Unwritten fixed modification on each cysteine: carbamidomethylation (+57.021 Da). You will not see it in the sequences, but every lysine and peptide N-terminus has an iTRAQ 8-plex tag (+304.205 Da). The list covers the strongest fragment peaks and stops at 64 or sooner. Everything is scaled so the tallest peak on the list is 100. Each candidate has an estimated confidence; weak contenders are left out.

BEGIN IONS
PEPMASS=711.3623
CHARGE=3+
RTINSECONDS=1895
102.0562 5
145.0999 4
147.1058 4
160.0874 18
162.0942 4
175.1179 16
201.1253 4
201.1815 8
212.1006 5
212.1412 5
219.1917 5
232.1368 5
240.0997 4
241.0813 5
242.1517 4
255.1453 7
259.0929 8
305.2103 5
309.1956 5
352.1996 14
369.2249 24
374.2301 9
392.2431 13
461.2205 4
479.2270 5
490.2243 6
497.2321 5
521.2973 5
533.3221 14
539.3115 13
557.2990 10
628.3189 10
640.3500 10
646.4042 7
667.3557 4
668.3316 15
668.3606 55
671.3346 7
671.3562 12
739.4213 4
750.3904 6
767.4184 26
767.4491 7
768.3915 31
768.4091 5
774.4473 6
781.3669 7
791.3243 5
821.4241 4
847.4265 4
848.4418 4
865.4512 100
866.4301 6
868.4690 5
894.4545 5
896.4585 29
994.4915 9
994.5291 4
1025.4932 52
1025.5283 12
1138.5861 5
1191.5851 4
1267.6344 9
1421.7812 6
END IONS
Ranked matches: {"SFEVEEIEPPNSTPPR": "99%"}
PTMs: only the fixed ones; Elemental formula: C87[13C]7H146N23[15N]O32; Calculated monoisotopic mass: 2131.0740 Da; Precursor error: -4.2 ppm; Intensity explained: 68%; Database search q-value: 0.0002; Protein: Septin-9 (Septin9, Q80UG5); Taxon: Mus musculus; Precursor neutral mass: 2131.065 Da; Order not shown by the fragments: S12-T13
Peak identities: 102.0562 -> imm. E, 175.1179 -> y1, 212.1006 -> int PN, 241.0813 -> int EE-H2O, 255.1453 -> y2-NH3, 259.0929 -> int EE, 305.2103 -> cleaved tag, 352.1996 -> y3-NH3, 369.2249 -> y3, 392.2431 -> b1, 497.2321 -> int PPNST, 521.2973 -> b2-H2O, 539.3115 -> b2, 557.2990 -> y5, 640.3500 -> a3, 668.3606 -> b3, 671.3562 -> y6, 739.4213 -> a4, 750.3904 -> y7-H2O, 767.4184 -> b4, 768.3915 -> y7, 847.4265 -> y8-H2O, 865.4512 -> y8, 868.4690 -> a5, 896.4585 -> b5, 994.4915 -> y9, 1025.4932 -> b6, 1138.5861 -> b7, 1267.6344 -> b8

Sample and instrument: Sample organism: Mus musculus. The sample: material: cultured fibroblast cells; time: 24 h treatment; medium: DMEM with 10% fetal bovine serum; mixed in run: normal NIH-3T3 and Ras-transformed NIH-3T3 cells treated with vehicle (DMSO), geldanamycin, PU-H71 or pochoxime A. Digested with trypsin. What were the spectra measured on? TripleTOF 5600.